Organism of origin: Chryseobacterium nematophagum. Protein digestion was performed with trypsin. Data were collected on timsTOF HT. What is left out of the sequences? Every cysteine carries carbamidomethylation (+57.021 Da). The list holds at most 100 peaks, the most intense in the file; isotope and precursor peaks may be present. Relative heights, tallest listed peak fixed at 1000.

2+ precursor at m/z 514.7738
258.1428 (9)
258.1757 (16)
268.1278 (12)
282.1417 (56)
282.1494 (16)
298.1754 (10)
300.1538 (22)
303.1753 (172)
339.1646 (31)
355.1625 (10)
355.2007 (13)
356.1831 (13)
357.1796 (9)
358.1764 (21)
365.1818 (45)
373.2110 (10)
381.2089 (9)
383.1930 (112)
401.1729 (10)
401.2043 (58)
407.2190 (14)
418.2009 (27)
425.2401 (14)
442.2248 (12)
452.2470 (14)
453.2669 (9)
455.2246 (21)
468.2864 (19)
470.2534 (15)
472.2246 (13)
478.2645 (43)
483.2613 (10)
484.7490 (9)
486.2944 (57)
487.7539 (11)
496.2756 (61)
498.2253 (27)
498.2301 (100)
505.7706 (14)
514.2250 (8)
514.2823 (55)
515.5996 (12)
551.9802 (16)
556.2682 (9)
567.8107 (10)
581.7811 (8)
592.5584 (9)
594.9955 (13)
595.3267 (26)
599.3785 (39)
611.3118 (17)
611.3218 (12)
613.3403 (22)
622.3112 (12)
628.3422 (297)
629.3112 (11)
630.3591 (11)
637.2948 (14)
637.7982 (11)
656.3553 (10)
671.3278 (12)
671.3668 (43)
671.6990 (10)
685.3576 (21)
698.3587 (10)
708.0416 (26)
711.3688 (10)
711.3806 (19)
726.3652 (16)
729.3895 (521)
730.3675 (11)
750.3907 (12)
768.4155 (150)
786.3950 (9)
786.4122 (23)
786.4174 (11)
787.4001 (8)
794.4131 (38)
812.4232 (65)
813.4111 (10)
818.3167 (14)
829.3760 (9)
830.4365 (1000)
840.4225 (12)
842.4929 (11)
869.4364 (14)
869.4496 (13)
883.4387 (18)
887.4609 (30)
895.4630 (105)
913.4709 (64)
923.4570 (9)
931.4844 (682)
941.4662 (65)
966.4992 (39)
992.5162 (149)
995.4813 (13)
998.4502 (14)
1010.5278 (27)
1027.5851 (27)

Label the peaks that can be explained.
y3 303.1753
y4 418.2009
y6 628.3422
y7 729.3895
y8 830.4365
y9 931.4844
b3 300.1538
b4 401.2043
b7 726.3652
y4-NH3 401.1729
y5-NH3 498.2301
y6-NH3 611.3118
y7-H2O 711.3806
y8-H2O 812.4232
y8-NH3 813.4111
y9-H2O 913.4709
b3-H2O 282.1417
b4-H2O 383.1930
b5-H2O 496.2756
a4 373.2110
parent-H2O^2 505.7706

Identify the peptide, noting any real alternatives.
PTTTLPDGAR
Confidence: 99%
Could also be: none